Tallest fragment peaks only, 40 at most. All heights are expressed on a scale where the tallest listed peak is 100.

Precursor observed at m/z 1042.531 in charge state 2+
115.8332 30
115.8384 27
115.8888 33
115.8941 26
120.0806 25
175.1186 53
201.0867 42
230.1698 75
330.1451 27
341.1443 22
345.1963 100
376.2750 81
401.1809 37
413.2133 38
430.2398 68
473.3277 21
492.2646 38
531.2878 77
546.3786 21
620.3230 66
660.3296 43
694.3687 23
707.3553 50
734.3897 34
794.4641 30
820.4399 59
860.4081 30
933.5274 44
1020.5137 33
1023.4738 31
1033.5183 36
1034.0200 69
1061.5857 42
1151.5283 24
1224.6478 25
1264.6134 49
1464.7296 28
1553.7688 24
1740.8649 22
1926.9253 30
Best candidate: [+229.1629]-DFQSILQYAEETPASR
Estimated probability: 99%
Calculated monoisotopic mass: 2083.0425 Da
Share of listed intensity explained: 69%
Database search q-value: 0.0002
Measured neutral mass: 2083.047 Da
Fragment assignments: {"175.1186": "y1", "430.2398": "y4", "531.2878": "y5", "660.3296": "y6", "860.4081": "y8", "1023.4738": "y9", "1151.5283": "y10", "1264.6134": "y11", "1464.7296": "y13", "345.1963": "b1", "492.2646": "b2", "620.3230": "b3", "707.3553": "b4", "820.4399": "b5", "933.5274": "b6", "1061.5857": "b7", "1224.6478": "b8", "1553.7688": "b11", "413.2133": "y4-NH3", "1033.5183": "precursor-H2O^2", "1034.0200": "precursor-NH3^2", "201.0867": "int AE", "120.0806": "Imm-F", "230.1698": "intact tag"}

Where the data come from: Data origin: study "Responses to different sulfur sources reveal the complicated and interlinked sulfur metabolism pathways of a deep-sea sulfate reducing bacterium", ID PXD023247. Biological source: Oceanidesulfovibrio marinus. Sample details: run type: fraction series; strain: CS1; material: cells. Protease used: trypsin. Spectra from Q Exactive Plus, fragmentation method HCD.